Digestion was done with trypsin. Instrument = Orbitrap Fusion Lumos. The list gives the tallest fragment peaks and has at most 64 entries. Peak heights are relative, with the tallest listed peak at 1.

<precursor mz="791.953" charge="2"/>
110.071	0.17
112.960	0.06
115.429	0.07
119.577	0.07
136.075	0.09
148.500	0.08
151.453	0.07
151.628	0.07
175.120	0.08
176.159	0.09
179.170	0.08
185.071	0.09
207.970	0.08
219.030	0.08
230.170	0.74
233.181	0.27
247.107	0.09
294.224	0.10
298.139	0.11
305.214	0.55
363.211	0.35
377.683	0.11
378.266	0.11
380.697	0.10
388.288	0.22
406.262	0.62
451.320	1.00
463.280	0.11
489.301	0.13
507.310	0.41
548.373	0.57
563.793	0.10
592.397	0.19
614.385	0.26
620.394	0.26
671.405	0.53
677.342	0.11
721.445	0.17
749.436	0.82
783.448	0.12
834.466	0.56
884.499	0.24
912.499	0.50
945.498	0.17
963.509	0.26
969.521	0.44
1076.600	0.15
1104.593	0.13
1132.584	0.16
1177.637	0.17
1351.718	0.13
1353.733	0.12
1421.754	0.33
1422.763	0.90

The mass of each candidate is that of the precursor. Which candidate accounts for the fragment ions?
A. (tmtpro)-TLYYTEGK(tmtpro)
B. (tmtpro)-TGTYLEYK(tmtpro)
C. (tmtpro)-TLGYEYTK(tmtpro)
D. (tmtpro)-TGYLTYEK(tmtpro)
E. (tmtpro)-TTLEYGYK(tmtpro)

E, sequence (tmtpro)-TTLEYGYK(tmtpro).

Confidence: 0.99
Ions assigned:
136.075  Y immonium
305.214  tag ion
378.266  a1
406.262  b1
451.320  y1
489.301  b2-H2O
507.310  b2
592.397  a3
614.385  y2
620.394  b3
671.405  y3
721.445  a4
749.436  b4
834.466  y4
884.499  a5
912.499  b5
945.498  y5-H2O
963.509  y5
969.521  b6
1076.600  y6
1104.593  a7
1132.584  b7
1177.637  y7